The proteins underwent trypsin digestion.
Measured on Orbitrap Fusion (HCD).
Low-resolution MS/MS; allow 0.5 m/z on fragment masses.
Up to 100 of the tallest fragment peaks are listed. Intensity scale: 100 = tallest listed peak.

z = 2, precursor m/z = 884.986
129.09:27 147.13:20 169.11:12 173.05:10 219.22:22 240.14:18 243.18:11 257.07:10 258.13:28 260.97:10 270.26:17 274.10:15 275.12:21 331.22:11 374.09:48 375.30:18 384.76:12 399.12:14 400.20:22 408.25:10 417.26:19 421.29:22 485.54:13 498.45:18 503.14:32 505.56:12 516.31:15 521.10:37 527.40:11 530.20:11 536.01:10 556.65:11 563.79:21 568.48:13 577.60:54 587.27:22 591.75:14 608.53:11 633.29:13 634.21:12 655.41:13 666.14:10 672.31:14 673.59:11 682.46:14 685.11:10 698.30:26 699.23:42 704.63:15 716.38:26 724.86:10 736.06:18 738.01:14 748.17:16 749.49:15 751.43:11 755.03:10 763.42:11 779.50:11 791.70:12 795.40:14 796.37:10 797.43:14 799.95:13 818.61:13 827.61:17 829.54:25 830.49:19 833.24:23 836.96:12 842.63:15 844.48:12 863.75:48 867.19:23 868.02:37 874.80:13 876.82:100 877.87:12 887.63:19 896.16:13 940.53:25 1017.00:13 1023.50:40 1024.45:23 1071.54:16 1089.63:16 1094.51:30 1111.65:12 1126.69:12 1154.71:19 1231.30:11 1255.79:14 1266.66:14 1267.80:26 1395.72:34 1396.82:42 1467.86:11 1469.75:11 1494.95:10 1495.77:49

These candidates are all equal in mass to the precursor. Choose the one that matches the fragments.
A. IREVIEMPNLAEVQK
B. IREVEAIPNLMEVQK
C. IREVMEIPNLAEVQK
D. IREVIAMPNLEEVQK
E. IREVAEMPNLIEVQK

E, which is IREVAEMPNLIEVQK.

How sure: very strong
Annotated peaks: 147.13 y1, 275.12 y2, 374.09 y3, 503.14 y4, 940.53 y8, 1071.54 y9, 270.26 b2, 399.12 b3, 498.45 b4, 698.30 b6, 829.54 b7, 521.10 b9 2+, 577.60 b10 2+, 1266.66 b11, 1395.72 b12, 1494.95 b13, 129.09 y1-H2O, 257.07 y2-H2O, 258.13 y2-NH3, 1023.50 b9-NH3, 876.82 p-NH3 2+, 1024.45 b9-NH3 M+1